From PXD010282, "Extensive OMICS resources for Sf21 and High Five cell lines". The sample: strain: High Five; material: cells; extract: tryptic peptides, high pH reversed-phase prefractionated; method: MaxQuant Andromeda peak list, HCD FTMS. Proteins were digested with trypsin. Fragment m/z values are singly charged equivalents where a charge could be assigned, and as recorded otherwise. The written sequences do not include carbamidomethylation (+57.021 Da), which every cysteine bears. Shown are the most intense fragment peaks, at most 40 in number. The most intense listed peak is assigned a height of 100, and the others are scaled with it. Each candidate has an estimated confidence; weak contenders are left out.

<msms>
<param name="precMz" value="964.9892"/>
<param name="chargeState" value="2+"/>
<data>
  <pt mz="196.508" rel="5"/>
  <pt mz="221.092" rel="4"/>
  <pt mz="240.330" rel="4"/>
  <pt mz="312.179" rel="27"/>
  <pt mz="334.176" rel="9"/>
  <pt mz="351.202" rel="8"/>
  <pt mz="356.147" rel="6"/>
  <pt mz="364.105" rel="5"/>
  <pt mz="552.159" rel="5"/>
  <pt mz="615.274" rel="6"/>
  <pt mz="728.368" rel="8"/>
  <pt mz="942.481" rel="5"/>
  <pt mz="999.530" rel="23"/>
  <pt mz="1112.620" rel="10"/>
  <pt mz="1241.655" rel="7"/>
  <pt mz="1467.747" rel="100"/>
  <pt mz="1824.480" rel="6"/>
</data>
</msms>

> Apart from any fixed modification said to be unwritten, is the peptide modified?
Nope.

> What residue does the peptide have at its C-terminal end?
Arginine, written R.

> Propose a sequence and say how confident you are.
YGIQPEELGTILTSDHR
Reliability: 0.99

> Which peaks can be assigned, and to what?
312.179,y2 +HR
728.368,y6
999.530,y9 +GTI
1112.620,y10 +L
1241.655,y11 +E
1467.747,y13 +PE
221.092,b2 +YG
334.176,b3 +I
356.147,internal PEE

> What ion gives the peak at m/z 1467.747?
The ion y13 accounts for m/z 1467.747: the last 13 residues (PEELGTILTSDHR), charge 1+.